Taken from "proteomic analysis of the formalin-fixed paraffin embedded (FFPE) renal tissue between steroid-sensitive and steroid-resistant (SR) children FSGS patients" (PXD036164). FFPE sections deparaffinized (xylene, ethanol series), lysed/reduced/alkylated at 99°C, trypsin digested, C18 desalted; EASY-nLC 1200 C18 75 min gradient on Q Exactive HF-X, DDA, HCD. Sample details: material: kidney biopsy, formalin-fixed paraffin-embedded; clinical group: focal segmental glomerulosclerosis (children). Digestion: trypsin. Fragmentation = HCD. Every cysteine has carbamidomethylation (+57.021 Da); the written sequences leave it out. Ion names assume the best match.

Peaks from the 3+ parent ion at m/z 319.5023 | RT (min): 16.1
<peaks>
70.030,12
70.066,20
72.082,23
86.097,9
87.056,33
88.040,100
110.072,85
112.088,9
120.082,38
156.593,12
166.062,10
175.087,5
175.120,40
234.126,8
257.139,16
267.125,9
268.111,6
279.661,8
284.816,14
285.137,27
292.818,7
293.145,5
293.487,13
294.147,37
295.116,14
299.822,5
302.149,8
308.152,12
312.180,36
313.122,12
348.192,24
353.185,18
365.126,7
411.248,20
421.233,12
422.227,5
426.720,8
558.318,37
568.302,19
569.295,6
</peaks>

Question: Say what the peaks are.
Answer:
  175.120 y1+
  312.180 y2+
  156.593 y2++
  411.248 y3+
  558.318 y4+
  279.661 y4++
  348.192 y5++
  87.056 a1+
  234.126 a2+
  257.139 internal-FH-CO
  285.137 internal-FH
  72.082 V immonium
  110.072 H immonium
  112.088 R-NH3 immonium
  120.082 F immonium

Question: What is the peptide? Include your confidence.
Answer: NFHFVHR [firm]

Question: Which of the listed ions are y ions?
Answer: y1, y2, y3, y4 and y5.

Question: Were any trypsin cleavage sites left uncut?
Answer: No missed sites.